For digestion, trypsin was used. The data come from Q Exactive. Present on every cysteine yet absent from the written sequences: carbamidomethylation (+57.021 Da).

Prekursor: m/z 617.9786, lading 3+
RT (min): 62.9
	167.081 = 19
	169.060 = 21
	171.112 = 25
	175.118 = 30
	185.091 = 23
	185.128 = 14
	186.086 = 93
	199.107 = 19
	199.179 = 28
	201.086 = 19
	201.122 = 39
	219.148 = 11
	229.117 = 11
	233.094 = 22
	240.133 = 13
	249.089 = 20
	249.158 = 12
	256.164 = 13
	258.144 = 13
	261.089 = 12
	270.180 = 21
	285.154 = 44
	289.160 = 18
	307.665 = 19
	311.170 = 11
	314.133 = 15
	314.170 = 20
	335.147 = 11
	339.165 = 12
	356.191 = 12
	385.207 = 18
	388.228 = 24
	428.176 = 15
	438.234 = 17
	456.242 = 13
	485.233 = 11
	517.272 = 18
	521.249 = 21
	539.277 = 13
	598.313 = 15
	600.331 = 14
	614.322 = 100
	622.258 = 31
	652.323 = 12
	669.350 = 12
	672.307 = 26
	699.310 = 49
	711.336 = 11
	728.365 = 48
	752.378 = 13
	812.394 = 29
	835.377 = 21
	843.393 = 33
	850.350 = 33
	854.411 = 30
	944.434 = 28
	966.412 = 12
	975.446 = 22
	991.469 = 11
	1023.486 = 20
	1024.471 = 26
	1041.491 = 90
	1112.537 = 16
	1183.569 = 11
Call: ANVAELAAAPTDNPEVNR
Match probability: 0.99
Mods: none
Molecular formula: C77H126N24O29
Monoisotopic mass: 1850.9123 Da
Intensity explained: 65%
Order not fixed by the main ion series: A1-N2
Ion assignments: 169.060: b2-NH3; 171.112: int(VA); 175.118: y1; 185.128: int(LA); 186.086: b2; 199.107: int(PT); 201.086: int(AE); 201.122: int(EV-CO); 229.117: int(EV); 240.133: int(AAP); 256.164: int(LAA); 285.154: b3; 289.160: y2; 307.665: y5 2+; 311.170: int(AAAP); 314.133: int(PTD); 314.170: int(AEL); 339.165: b4-NH3; 356.191: b4; 385.207: int(AELA); 388.228: y3; 428.176: int(PTDN); 485.233: b5; 517.272: y4; 521.249: y9 2+; 598.313: b6; 614.322: y5; 652.323: b7-NH3; 669.350: b7; 711.336: y6-NH3; 728.365: y6; 843.393: y7; 944.434: y8; 1023.486: y9-H2O; 1024.471: y9-NH3; 1041.491: y9; 1112.537: y10; 1183.569: y11